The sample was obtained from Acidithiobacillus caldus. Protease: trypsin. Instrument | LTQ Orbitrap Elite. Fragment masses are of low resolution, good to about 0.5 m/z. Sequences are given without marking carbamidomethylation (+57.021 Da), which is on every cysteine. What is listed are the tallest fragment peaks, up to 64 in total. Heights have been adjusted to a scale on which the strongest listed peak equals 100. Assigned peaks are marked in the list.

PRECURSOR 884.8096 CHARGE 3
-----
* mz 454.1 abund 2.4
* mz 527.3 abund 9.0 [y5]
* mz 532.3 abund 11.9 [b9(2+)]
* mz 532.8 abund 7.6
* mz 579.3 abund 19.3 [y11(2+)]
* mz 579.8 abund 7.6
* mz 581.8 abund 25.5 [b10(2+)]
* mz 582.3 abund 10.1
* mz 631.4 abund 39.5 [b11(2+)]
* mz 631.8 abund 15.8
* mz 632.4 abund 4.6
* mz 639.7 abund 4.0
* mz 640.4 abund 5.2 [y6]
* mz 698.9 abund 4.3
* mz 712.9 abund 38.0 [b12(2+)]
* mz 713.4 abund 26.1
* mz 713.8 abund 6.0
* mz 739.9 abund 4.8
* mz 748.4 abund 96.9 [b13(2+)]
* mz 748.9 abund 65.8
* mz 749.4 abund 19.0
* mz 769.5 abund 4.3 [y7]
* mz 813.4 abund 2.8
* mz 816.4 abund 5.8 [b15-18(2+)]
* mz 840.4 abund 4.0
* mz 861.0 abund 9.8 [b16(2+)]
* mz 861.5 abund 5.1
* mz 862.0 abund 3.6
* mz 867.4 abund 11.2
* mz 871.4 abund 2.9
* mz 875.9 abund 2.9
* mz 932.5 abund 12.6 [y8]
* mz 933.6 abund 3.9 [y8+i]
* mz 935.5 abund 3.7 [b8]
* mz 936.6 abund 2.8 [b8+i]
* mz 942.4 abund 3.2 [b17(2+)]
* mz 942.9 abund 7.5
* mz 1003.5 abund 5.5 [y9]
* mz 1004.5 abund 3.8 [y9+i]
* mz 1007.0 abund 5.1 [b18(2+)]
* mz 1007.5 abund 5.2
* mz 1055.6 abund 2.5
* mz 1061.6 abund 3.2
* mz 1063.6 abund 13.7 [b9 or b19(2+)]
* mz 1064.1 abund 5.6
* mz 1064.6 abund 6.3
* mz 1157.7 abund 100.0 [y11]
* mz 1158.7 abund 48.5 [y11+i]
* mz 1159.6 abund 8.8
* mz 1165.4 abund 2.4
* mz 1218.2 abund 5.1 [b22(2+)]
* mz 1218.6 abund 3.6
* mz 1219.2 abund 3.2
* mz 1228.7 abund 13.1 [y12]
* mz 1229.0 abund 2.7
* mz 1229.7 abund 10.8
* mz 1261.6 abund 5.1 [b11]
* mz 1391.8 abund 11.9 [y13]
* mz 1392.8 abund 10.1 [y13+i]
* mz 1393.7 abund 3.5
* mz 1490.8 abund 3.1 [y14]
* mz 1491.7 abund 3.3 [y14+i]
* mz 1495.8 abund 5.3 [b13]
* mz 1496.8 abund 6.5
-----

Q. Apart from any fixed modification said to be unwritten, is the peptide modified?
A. The answer is no.

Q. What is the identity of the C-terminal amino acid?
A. K, lysine.

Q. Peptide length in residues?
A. 24 residues.

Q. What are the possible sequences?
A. HGVRDEQIQVVYAPGAYEIPLVAK [confident, 99%]